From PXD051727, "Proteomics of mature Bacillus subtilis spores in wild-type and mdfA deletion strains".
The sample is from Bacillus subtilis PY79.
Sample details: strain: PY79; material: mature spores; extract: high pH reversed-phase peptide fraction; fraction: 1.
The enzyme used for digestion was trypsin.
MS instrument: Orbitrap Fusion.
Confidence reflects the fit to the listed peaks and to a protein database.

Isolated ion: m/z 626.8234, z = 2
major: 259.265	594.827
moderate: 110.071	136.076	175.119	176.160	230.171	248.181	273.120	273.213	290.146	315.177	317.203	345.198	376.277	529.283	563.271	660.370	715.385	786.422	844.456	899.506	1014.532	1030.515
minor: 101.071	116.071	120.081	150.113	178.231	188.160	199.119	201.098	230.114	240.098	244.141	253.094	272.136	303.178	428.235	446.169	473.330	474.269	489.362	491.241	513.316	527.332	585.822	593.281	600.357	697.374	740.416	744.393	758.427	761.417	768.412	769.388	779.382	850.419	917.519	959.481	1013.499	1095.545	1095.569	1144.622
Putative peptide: [TMT6plex]-DM[Oxidation]TVSAIDR
Match confidence: very high
Formula: C48[13C]4H90N13[15N]O19S; Monoisotopic mass: 1251.6332 Da; Precursor error: -0.8 ppm; Matched intensity: 46%; Cleavages seen: 7 of 8; Protein: Alkaline phosphatase 4 (phoA, P19406); Measured neutral mass: 1251.632 Da; Residues the ladder does not order: V4-S5
Fragment ions:
y1 175.119
y2 290.146
y4 474.269
y6 660.370
y7 761.417
b1 345.198
b3 593.281
b5 779.382
b6 850.419
y2-H2O 272.136
y2-NH3 273.120
y7-NH3 744.393
y8-CH4SO 844.456
b2-CH4SO 428.235
b3-CH4SO 529.283
b5-CH4SO 715.385
b6-CH4SO 786.422
b7-CH4SO 899.506
b8-CH4SO 1014.532
a1 317.203
precursor-CH4SO^2 594.827
whole tag 230.171